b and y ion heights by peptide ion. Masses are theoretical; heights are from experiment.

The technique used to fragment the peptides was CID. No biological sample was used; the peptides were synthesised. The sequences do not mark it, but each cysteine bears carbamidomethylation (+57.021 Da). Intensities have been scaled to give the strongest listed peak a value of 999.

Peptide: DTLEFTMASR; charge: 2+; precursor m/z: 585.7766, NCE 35
[175.119, 40] y(1)
[217.082, 80] b(2)
[262.151, 200] y(2)
[330.166, 90] b(3)
[333.188, 260] y(3)
[356.676, 20] y(6)++
[421.197, 20] y(7)++
[459.209, 460] b(4)
[464.229, 390] y(4)
[477.739, 390] y(8)++
[528.263, 70] y(9)++
[565.276, 619] y(5)
[606.277, 230] b(5)
[707.325, 310] b(6)
[712.345, 999] y(6)
[838.365, 140] b(7)
[841.387, 659] y(7)
[909.402, 240] b(8)
[954.471, 250] y(8)
[996.434, 100] b(9)

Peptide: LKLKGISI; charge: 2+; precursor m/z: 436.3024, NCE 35
[132.102, 40] y(1)
[219.134, 180] y(2)
[242.186, 210] b(2)
[327.239, 20] b(6)++
[355.270, 60] b(3)
[370.755, 90] b(7)++
[379.760, 430] y(7)++
[389.239, 20] y(4)
[483.365, 70] b(4)
[517.334, 100] y(5)
[540.387, 10] b(5)
[630.419, 999] y(6)
[653.471, 210] b(6)
[740.503, 140] b(7)
[758.513, 90] y(7)

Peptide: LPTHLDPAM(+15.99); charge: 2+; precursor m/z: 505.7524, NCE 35
[166.053, 360] y(1)
[211.144, 10] b(2)
[237.090, 70] y(2)
[334.143, 899] y(3)
[423.229, 50] b(8)++
[449.170, 559] y(4)
[562.254, 320] y(5)
[677.362, 999] b(6)
[699.313, 10] y(6)
[774.414, 40] b(7)
[800.361, 50] y(7)
[845.452, 969] b(8)
[897.413, 40] y(8)

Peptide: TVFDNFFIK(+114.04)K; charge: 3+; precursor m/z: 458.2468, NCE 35
[201.123, 90] b(2)
[325.205, 30] y(4)++
[389.251, 40] y(2)
[502.335, 90] y(3)
[513.274, 10] y(7)++
[577.262, 40] b(5)
[586.809, 999] y(8)++
[649.403, 60] y(4)
[724.330, 40] b(6)

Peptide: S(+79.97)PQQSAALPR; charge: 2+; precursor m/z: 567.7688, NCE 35
[175.119, 60] y(1)
[265.058, 30] b(2)
[272.172, 999] y(2)
[371.714, 20] y(7)++
[385.256, 500] y(3)
[393.117, 90] b(3)
[435.743, 290] y(8)++
[456.293, 290] y(4)
[484.270, 80] y(9)++
[521.176, 240] b(4)
[527.330, 170] y(5)
[608.208, 40] b(5)
[614.362, 440] y(6)
[679.245, 40] b(6)
[742.421, 539] y(7)
[750.282, 100] b(7)
[863.366, 230] b(8)
[870.479, 20] y(8)
[960.419, 20] b(9)

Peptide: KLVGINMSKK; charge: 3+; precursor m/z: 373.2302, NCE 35
[147.113, 176] y(1)
[171.131, 15] b(3)++
[181.624, 15] y(3)++
[199.642, 29] b(4)++
[242.186, 73] b(2)
[247.144, 73] y(4)++
[275.208, 118] y(2)
[304.165, 382] y(5)++
[313.205, 279] b(6)++
[341.255, 73] b(3)
[362.240, 911] y(3)
[389.218, 162] y(7)++
[398.276, 235] b(4)
[438.752, 573] y(8)++
[486.289, 147] b(9)++
[493.280, 309] y(4)
[495.294, 999] y(9)++
[511.360, 220] b(5)
[607.323, 147] y(5)
[625.403, 88] b(6)
[777.429, 59] y(7)
[843.476, 29] b(8)